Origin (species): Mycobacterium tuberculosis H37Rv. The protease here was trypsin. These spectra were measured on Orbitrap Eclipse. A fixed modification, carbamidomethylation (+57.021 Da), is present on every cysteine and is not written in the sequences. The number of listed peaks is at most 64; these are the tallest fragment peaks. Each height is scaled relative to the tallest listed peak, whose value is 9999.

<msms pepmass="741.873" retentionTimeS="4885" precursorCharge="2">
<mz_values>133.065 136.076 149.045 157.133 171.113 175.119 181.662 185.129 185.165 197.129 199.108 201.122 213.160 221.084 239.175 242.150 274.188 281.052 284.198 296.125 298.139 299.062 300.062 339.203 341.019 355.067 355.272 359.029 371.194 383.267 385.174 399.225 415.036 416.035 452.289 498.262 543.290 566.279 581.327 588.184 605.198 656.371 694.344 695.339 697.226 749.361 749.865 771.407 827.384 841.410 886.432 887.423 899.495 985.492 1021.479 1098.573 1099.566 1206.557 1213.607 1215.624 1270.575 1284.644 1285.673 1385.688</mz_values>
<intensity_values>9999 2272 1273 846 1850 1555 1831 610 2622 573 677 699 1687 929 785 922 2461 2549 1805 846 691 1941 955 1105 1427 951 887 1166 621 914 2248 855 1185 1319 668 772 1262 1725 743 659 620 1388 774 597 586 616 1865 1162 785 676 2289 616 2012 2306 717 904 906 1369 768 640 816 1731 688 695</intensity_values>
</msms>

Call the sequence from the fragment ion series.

The precursor has m/z 741.873 and charge 2+, which gives a neutral mass of 1481.731 Da.

y ions in order from the C-terminus, measured from water plus a proton (19.018):
y1 175.119: +156.101 = R
y2 274.188: +99.069 = V
y? 543.290: +269.102 = a gap, not read here
y? 656.371: +113.081 = L/I
y? 771.407: +115.036 = D
y? 886.432: +115.025 = D
y? 985.492: +99.060 = V
y? 1098.573: +113.081 = L/I
y? 1213.607: +115.034 = D
y? 1284.644: +71.037 = A
y? 1385.688: +101.044 = T
From the last y ion to the whole peptide (MH+): 97.05 = P

b ladder, read from the N-terminal end, beginning with a proton (1.007):
b2 199.108: +198.101 = possibly P + T (order not shown)
b? 385.174: +186.066 = possibly W, or A + D, or E + G (order not shown)
b? 498.262: +113.088 = L/I
b? 827.384: +329.122 = a gap, not read here

Putting the steps together: PTADLVDDL[269.102 Da]VR. This is not a full sequence. I and L are not distinguished.

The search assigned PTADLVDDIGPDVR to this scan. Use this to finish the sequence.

GPD accounts for the 269.102 gap (calc. 269.101).
Calculated mass 1481.736 Da; observed 1481.731 Da.

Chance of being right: 99%
Identified fragments: a2 at 171.113, y1 at 175.119, b2 at 199.108, a3 at 242.150, y2 at 274.188, b4 at 385.174, internal ADLV at 399.225, b5 at 498.262, y5 at 543.290, y6 at 656.371, b7-H2O at 694.344, y7 at 771.407, b8 at 827.384, y8 at 886.432, y9 at 985.492, y10 at 1098.573, y11 at 1213.607, y12 at 1284.644, y13 at 1385.688